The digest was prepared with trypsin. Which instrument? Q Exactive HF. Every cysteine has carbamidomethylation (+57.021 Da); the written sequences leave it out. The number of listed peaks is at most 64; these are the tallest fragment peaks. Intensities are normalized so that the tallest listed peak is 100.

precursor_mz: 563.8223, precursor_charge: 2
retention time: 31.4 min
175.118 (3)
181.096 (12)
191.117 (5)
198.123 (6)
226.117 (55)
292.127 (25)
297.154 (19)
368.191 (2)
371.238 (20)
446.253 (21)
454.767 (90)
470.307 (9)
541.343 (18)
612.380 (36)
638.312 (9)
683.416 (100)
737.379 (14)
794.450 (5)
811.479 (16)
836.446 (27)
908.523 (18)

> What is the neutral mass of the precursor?
The calculation (m/z − 1.00728) × 2 returns 1125.630 Da.

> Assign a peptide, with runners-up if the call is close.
{"FAPQAAAVPVR": 0.99}

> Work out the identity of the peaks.
  175.12 y1
  191.12 a2
  198.12 PQ-CO internal
  226.12 PQ internal
  297.15 APQ internal
  368.19 APQA internal
  371.24 y3
  446.25 y9-NH3++
  454.77 y9++
  470.31 y4
  541.34 y5
  612.38 y6
  683.42 y7
  794.45 y8-NH3
  811.48 y8
  908.52 y9